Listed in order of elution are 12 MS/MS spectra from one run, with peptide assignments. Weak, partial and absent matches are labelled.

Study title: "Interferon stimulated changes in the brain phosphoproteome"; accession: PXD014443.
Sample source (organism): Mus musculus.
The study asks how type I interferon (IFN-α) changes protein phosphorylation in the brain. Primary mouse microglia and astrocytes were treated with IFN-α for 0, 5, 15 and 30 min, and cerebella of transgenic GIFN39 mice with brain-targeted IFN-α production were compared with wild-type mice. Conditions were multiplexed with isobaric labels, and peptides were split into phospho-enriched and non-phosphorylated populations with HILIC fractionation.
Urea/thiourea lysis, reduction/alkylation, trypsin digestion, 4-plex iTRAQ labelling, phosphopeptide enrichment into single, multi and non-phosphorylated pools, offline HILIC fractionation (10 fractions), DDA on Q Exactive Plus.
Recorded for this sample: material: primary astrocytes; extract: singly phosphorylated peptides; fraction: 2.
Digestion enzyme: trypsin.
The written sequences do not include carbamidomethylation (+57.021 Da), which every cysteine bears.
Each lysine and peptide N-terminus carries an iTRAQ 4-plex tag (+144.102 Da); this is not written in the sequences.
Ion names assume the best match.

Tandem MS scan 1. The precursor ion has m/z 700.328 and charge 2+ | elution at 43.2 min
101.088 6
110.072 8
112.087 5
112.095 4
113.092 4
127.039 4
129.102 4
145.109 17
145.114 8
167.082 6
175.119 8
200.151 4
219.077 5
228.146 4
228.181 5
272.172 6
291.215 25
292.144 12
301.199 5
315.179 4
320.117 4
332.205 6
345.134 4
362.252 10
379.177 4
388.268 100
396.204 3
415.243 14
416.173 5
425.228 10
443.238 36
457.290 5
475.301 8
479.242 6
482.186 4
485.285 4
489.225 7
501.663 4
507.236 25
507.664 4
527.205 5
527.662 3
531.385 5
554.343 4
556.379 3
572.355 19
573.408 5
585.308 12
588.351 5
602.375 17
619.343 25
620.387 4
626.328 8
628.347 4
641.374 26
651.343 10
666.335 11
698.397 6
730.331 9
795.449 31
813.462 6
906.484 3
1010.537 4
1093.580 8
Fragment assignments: 291.215: y1 +K, 388.268: y2 +P, 475.301: y3 +S, 572.355: y4 +P, 292.144: b1 +M(ox), 379.177: b2 +S, 507.236: b3 +Q, 457.290: y3-H2O, 554.343: y4-H2O, 641.374: y5-H3PO4, 698.397: y6-H3PO4, 795.449: y7-H3PO4, 1010.537: y9-H3PO4, 315.179: b2-CH4SO, 443.238: b3-CH4SO, 489.225: b3-H2O, 730.331: b6-H3PO4, 479.242: a3, 651.343: p-H3PO4 2+, 145.109: whole tag
Best match: M(ox)SQPGS(ph)PSPK (high, 99%)
Mods: oxidation on M1 and phosphorylation on S6
Explained intensity: 56%
Backbone bonds with an ion: 7 of 9
Taxon: Mus musculus

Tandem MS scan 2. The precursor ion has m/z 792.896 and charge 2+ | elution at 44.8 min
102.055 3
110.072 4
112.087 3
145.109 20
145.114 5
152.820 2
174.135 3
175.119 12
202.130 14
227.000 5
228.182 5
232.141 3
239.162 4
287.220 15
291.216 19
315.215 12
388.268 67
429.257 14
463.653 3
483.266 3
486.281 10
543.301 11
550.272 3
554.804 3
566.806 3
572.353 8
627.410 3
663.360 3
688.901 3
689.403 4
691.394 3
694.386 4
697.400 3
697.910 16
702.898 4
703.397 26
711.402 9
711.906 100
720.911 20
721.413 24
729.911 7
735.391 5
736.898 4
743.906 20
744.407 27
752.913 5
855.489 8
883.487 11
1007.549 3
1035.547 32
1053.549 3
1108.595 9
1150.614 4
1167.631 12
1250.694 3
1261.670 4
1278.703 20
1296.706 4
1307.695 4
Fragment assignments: 291.216: y1 +K, 388.268: y2 +P, 202.130: b1 +G, 315.215: b2 +I, 429.257: b3 +N, 486.281: b4 +G, 543.301: b5 +G, 883.487: b8 +PSR, 550.272: b10-H3PO4 2+, 174.135: a1, 287.220: a2, 855.489: a8, 743.906: p-H3PO4 2+, 112.087: imm(R-NH3), 145.109: whole tag, 744.407: p-H3PO4 2+ isotope
Best match: GINGGPSRM(ox)S(ph)PK (high, 98%)
Mods: oxidation on M9 and phosphorylation on S10
Explained intensity: 39%
Backbone bonds with an ion: 8 of 11
Taxon: Mus musculus

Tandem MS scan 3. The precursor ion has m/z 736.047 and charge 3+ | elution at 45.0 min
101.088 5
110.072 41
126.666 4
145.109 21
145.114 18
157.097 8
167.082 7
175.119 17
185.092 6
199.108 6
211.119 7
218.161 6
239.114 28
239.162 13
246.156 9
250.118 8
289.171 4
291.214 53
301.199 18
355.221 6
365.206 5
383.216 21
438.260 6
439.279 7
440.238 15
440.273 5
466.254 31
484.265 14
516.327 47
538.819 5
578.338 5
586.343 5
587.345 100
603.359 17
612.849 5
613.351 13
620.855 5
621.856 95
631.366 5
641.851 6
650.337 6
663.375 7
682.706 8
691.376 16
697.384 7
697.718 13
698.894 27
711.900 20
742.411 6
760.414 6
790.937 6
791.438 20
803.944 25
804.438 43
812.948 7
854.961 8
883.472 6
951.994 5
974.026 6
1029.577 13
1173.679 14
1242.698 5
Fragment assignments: 291.214: y1 +K, 516.327: y3 +PQ, 603.359: y4 +S, 804.438: y6 +SN, 538.819: y7 2+ +K, 1173.679: y8 +P, 587.345: y8 2+, 246.156: b1 +T, 383.216: b2 +H, 484.265: b3 +T, 578.338: y8-H2O 2+, 1242.698: y9-H3PO4, 621.856: y9-H3PO4 2+, 812.948: y13-H3PO4 2+, 365.206: b2-H2O, 466.254: b3-H2O, 650.337: b5-H2O, 218.161: a1, 355.221: a2, 157.097: int. PS-CO, 167.082: int. PS-H2O, 185.092: int. PS, 199.108: int. TP, 211.119: int. HT-CO, 239.114: int. HT, 110.072: imm(H), 145.109: whole tag
Best match: THTPSPTS(ph)PKSNSPQK (fairly high, 85%); alternatively THTPS(ph)PTSPKSNSPQK (very low, 15%)
Mods: phosphorylation on S8
Explained intensity: 63%
Backbone bonds with an ion: 9 of 15
Taxon: Mus musculus

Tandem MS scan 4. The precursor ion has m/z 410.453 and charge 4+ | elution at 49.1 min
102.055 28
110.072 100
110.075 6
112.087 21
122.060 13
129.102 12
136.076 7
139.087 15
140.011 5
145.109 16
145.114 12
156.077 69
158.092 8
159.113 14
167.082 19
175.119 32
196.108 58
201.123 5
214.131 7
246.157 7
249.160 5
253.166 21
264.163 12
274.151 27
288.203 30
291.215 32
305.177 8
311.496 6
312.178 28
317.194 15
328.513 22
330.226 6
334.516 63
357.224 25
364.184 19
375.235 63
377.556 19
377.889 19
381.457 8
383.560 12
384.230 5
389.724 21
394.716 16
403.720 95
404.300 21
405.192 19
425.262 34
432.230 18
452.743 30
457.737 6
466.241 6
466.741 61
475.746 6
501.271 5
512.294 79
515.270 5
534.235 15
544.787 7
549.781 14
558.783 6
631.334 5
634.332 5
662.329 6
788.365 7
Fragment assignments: 156.077: y1 +H, 312.178: y2 +R, 425.262: y3 +L, 512.294: y4 +S, 305.177: y5 2+ +P, 274.151: b1 +E, 405.192: b2 +M, 534.235: b3 +E, 403.720: b4 2+ +K, 432.230: b5 2+ +G, 634.332: y10-H3PO4 2+, 394.716: b4-H2O 2+, 466.741: b6-H3PO4 2+, 515.270: b7-H3PO4 2+, 558.783: b8-H3PO4 2+, 246.157: a1, 201.123: int. SL, 330.226: int. KG, 357.224: int. SLR, 102.055: imm(E), 110.072: imm(H), 112.087: imm(R-NH3), 145.109: whole tag
Best match: EMEKGS(ph)PSLRH (high, 99%)
Mods: phosphorylation on S6
Explained intensity: 50%
Backbone bonds with an ion: 10 of 10
Taxon: Mus musculus

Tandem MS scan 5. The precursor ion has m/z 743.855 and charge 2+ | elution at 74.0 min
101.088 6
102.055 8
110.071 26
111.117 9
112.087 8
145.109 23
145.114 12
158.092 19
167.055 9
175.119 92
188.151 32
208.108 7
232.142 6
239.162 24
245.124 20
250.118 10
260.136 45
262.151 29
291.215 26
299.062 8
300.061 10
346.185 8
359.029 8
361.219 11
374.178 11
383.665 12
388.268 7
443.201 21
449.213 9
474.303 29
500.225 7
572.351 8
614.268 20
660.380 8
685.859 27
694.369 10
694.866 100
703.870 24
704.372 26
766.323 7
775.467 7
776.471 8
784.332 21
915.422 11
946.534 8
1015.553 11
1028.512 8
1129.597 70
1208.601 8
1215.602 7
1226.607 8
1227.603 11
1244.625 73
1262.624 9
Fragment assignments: 175.119: y1 +R, 262.151: y2 +S, 361.219: y3 +V, 474.303: y4 +I, 775.467: y7 +STI, 946.534: y9 +GN, 260.136: b1 +D, 374.178: b3 +GG, 158.092: y1-NH3, 245.124: y2-NH3, 1015.553: y10-H3PO4, 1129.597: y12-H3PO4, 443.201: b4-H3PO4, 500.225: b5-H3PO4, 614.268: b6-H3PO4, 915.422: b9-H3PO4, 1028.512: b10-H3PO4, 232.142: a1, 346.185: a3, 694.866: p-H3PO4 2+, 112.087: imm(R-NH3), 145.109: whole tag, 776.471: y7 isotope
Best match: DGGS(ph)GNSTIIVSR (high, 99%)
Mods: phosphorylation on S4
Explained intensity: 55%
Backbone bonds with an ion: 8 of 12
Taxon: Mus musculus

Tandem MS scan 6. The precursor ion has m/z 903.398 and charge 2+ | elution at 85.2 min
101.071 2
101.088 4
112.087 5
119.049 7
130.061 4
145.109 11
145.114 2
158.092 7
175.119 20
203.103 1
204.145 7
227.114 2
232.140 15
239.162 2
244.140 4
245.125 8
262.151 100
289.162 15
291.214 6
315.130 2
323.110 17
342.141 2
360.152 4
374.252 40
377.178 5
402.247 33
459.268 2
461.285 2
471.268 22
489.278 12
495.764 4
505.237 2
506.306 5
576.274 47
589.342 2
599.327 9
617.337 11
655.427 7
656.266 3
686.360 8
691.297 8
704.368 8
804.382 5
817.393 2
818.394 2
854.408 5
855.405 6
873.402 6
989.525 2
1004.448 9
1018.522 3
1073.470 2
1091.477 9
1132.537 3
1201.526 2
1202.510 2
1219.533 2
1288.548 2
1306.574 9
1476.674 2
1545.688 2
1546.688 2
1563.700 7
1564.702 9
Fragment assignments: 175.119: y1 +R, 262.151: y2 +S, 377.178: y3 +D, 505.237: y4 +Q, 576.274: y5 +A, 691.297: y6 +D, 804.382: y7 +I, 232.140: b1 +S, 289.162: b2 +G, 402.247: b3 +L, 489.278: b4 +S, 617.337: b5 +Q, 704.368: b6 +S, 158.092: y1-NH3, 244.140: y2-H2O, 245.125: y2-NH3, 360.152: y3-NH3, 873.402: y8-H3PO4, 1004.448: y9-H3PO4, 1091.477: y10-H3PO4, 1219.533: y11-H3PO4, 1306.574: y12-H3PO4, 1476.674: y14-H3PO4, 471.268: b4-H2O, 599.327: b5-H2O, 686.360: b6-H2O, 817.393: b7-H2O, 1132.537: b10-H3PO4, 204.145: a1, 374.252: a3, 461.285: a4, 589.342: a5, 854.408: p-H3PO4 2+, 315.130: int. DAQ, 101.071: imm(Q), 112.087: imm(R-NH3), 145.109: whole tag, 818.394: b7-H2O isotope
Best match: SGLSQSMS(ph)IDAQDSR (high, 99%)
Mods: phosphorylation on S8
Explained intensity: 81%
Backbone bonds with an ion: 13 of 14
Taxon: Mus musculus

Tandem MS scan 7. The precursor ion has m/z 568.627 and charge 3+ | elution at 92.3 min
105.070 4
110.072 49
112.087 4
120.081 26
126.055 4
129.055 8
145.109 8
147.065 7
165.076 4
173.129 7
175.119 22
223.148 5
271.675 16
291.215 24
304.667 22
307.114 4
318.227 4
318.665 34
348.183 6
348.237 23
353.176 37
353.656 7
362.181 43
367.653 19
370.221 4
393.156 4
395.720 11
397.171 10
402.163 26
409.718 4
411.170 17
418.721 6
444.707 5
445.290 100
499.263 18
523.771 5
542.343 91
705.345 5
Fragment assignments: 291.215: y1 +K, 348.237: y2 +G, 445.290: y3 +P, 223.148: y3 2+, 542.343: y4 +P, 271.675: y4 2+, 367.653: b5 2+, 411.170: b6 2+ +S, 370.221: b3-H3PO4, 499.263: b4-H3PO4, 318.665: b5-H3PO4 2+, 362.181: b6-H3PO4 2+, 402.163: b6-H2O 2+, 418.721: b7-H3PO4 2+, 110.072: imm(H), 145.109: whole tag
Best match: VGS(ph)EHSLLDPPGK (high, 99%)
Mods: phosphorylation on S3
Explained intensity: 70%
Backbone bonds with an ion: 6 of 12
Taxon: Mus musculus

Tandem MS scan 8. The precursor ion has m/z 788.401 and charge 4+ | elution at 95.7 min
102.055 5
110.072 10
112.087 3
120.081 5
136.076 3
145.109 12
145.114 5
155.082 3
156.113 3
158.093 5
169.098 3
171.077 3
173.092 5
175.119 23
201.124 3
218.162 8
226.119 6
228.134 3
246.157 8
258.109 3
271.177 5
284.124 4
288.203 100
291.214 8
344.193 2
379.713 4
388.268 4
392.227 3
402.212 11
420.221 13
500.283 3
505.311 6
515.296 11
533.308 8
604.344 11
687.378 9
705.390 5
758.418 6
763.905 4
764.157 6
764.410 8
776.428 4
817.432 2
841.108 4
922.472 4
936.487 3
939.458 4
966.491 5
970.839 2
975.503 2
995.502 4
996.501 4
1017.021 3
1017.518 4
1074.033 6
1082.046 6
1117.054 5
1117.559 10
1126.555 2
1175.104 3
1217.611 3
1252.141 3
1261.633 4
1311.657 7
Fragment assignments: 175.119: y1 +R, 288.203: y2 +L, 500.283: y4 +PD, 246.157: b1 +T, 420.221: b3 +SS, 533.308: b4 +I, 604.344: b5 +A, 705.390: b6 +T, 776.428: b7 +A, 158.093: y1-NH3, 271.177: y2-NH3, 402.212: b3-H2O, 515.296: b4-H2O, 687.378: b6-H2O, 758.418: b7-H2O, 218.162: a1, 392.227: a3, 505.311: a4, 763.905: p-H3PO4 4+, 155.082: int. AT-H2O, 169.098: int. PA, 173.092: int. AT, 201.124: int. SI, 228.134: int. LN, 112.087: imm(R-NH3), 145.109: whole tag, 764.157: p-H3PO4 4+ isotope, 764.410: p-H3PO4 4+ 2nd isotope
Best match: TSSIATALNTSGAGGS(ph)RPAQAVRASNPDLR (very low, 25%); alternatively TSSIATALNTSGAGGSRPAQAVRAS(ph)NPDLR (very low, 25%); alternatively TSSIATALNTS(ph)GAGGSRPAQAVRASNPDLR (very low, 20%); alternatively TSSIATALNT(ph)SGAGGSRPAQAVRASNPDLR (very low, 15%)
Taxon: Mus musculus

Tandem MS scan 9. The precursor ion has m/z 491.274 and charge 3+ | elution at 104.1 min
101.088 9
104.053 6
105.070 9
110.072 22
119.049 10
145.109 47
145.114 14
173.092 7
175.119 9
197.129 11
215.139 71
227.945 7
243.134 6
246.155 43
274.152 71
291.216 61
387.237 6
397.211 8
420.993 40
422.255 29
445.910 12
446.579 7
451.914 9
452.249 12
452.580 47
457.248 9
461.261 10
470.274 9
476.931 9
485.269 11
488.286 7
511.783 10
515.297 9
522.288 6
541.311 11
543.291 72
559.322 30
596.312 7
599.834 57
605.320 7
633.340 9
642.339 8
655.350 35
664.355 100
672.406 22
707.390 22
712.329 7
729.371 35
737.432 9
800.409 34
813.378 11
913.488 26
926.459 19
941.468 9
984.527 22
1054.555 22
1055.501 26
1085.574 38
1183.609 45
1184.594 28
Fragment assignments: 291.216: y1 +K, 913.488: y6, 457.248: y6 2+, 984.527: y7 +A, 1085.574: y8 +T, 543.291: y8 2+, 599.834: y9 2+ +L, 274.152: b1 +E, 387.237: b2 +L, 488.286: b3 +T, 559.322: b4 +A, 470.274: b3-H2O, 541.311: b4-H2O, 246.155: a1, 485.269: p-H2O 3+, 145.109: whole tag
Best match: ELTAQIT(ph)SIK (medium, 70%); alternatively ELTAQITS(ph)IK (very low, 25%)
Taxon: Mus musculus

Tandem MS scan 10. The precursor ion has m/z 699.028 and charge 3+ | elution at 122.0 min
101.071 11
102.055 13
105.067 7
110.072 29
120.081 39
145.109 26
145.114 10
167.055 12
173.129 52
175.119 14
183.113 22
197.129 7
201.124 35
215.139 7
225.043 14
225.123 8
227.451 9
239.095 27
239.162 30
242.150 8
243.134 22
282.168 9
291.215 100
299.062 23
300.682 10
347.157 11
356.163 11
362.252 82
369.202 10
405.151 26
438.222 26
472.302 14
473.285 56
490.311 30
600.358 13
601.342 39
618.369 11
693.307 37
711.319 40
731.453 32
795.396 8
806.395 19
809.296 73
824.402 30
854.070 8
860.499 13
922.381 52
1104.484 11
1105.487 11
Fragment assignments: 291.215: y1 +K, 362.252: y2 +A, 490.311: y3 +Q, 618.369: y4 +Q, 731.453: y5 +L, 860.499: y6 +E, 282.168: b1 +H, 369.202: b2 +S, 809.296: b6, 405.151: b6 2+, 922.381: b7 +L, 472.302: y3-H2O, 473.285: y3-NH3, 600.358: y4-H2O, 601.342: y4-NH3, 438.222: b3-H3PO4, 711.319: b6-H3PO4, 356.163: b6-H3PO4 2+, 824.402: b7-H3PO4, 1104.484: b9-H2O, 173.129: int. LS-CO, 183.113: int. LS-H2O, 201.124: int. LS, 215.139: int. IE-CO, 225.123: int. IE-H2O, 242.150: int. LQ, 243.134: int. IE, 101.071: imm(Q), 102.055: imm(E), 110.072: imm(H), 145.109: whole tag, 1105.487: b9-H2O isotope
Best match: HSS(ph)TGDLLSIELQQAK (low, 60%); alternatively HSST(ph)GDLLSIELQQAK (very low, 30%); alternatively HS(ph)STGDLLSIELQQAK (very low, 5%)
Taxon: Mus musculus

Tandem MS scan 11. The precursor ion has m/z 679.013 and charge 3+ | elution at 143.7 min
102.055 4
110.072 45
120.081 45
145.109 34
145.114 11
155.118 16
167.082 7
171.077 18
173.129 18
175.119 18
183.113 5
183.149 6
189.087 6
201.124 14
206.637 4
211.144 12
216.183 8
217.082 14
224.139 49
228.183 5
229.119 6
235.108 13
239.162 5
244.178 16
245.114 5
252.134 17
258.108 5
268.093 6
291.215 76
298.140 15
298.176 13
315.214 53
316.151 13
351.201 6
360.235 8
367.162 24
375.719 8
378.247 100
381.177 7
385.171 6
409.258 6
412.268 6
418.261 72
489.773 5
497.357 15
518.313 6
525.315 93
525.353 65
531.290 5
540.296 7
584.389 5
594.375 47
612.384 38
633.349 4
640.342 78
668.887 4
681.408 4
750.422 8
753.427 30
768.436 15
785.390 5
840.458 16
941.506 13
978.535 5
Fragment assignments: 291.215: y1 +K, 378.247: y2 +S, 525.315: y3 +F, 640.342: y4 +D, 753.427: y5 +L, 840.458: y6 +S, 941.506: y7 +T, 244.178: b1 +V, 315.214: b2 +A, 412.268: b3 +P, 525.353: b4 +L, 612.384: b5 +S, 360.235: y2-H2O, 594.375: b5-H2O, 681.408: b6-H2O, 768.436: b7-H3PO4, 216.183: a1, 497.357: a4, 584.389: a5, 171.077: int. TS-H2O, 173.129: int. LS-CO, 183.113: int. LS-H2O, 183.149: int. PL-CO, 189.087: int. TS, 201.124: int. LS, 211.144: int. PL, 217.082: int. DT, 229.119: int. LD, 235.108: int. FS, 298.140: int. SLD-H2O, 298.176: int. PLS, 316.151: int. SLD, 120.081: imm(F), 145.109: whole tag
Best match: VAPLSSS(ph)LDTSLDFSK (medium, 70%); alternatively VAPLSS(ph)SLDTSLDFSK (very low, 25%)
Taxon: Mus musculus

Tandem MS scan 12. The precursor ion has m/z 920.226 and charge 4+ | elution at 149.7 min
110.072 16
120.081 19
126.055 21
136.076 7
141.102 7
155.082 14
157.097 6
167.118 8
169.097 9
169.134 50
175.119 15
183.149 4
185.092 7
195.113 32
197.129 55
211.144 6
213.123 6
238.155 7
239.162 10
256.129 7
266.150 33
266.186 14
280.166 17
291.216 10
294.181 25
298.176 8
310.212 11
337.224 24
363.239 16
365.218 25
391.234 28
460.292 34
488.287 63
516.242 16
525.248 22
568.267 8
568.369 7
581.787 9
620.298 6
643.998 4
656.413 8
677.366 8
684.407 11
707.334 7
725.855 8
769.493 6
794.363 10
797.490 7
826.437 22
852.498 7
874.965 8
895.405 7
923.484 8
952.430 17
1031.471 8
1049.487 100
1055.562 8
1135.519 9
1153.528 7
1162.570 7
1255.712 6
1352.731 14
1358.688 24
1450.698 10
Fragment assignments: 175.119: y1 +R, 620.298: y5, 707.334: y6 +S, 794.363: y7 +S, 895.405: y8 +T, 952.430: y9 +G, 1049.487: y10 +P, 525.248: y10 2+, 1162.570: y11 +L, 581.787: y11 2+, 1358.688: y13 +PV, 826.437: y16 2+ +PPV, 874.965: y17 2+ +P, 923.484: y18 2+ +P, 516.242: y4-NH3, 1031.471: y10-H2O, 568.369: b4-H2O, 1153.528: b9-H2O, 1450.698: b12-H2O, 725.855: b12-H2O 2+, 256.129: int. PGT, 266.150: int. PPA, 280.166: int. PLS-H2O, 294.181: int. VPP, 298.176: int. PLS, 310.212: int. PVL, 365.218: int. PPAV, 391.234: int. VPPP, 488.287: int. PPPPV
Best match: VRVSTETSS(ph)PLSPPAVPPPPVPVLPGTSSSQTER (low, 40%); alternatively VRVSTETSSPLS(ph)PPAVPPPPVPVLPGTSSSQTER (very low, 15%); alternatively VRVS(ph)TETSSPLSPPAVPPPPVPVLPGTSSSQTER (very low, 15%); alternatively VRVSTETS(ph)SPLSPPAVPPPPVPVLPGTSSSQTER (very low, 10%)